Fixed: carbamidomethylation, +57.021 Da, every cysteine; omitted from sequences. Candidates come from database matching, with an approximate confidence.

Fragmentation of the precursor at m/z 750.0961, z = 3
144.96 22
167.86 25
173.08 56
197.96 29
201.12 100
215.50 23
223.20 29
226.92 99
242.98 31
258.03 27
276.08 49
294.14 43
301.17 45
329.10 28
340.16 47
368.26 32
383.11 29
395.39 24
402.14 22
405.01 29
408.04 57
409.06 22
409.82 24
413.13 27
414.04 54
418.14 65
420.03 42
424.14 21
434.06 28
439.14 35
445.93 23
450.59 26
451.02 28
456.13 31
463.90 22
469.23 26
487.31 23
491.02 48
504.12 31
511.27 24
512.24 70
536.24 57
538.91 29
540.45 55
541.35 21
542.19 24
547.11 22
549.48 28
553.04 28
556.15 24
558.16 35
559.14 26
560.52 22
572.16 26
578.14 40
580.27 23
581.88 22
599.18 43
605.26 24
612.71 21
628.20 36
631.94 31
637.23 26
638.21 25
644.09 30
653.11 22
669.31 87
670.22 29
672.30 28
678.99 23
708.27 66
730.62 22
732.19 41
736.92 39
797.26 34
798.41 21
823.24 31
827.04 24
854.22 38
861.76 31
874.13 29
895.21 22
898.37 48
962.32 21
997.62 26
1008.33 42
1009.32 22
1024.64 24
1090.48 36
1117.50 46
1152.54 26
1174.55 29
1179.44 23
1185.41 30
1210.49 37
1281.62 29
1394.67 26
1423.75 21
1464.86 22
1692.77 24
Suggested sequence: SLMPEILALASVLIQPGRPDK [0.99]
Modifications: none
Elemental formula: C101H174N26O29S
Calculated monoisotopic mass: 2247.2661 Da
Precursor mass error: +0.2 ppm
Intensity explained: 15%
Bond coverage: 7 of 20
Order not shown by the fragments: S1-L2, M3-E5, A8-A10, S11-I14, G17-K21
Annotation: 572.16 y5; 669.31 y6; 797.26 y7; 605.26 y11²⁺; 1464.86 y14; 1024.64 y19²⁺; 201.12 b2; 558.16 b5; 553.04 y10-H2O²⁺; 511.27 b10-H2O²⁺; 173.08 a2; 670.22 y6 isotope; 798.41 y7 isotope

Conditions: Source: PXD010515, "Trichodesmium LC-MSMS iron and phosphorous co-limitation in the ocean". The biological material was derived from Trichodesmium erythraeum IMS101. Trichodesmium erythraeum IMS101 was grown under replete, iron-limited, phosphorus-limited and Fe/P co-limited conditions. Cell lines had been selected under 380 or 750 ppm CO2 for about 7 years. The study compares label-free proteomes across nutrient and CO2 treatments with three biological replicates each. Sample details: strain: IMS101. Digest: trypsin. Acquired on Orbitrap Fusion. Expect fragment mass errors of up to 0.5 m/z.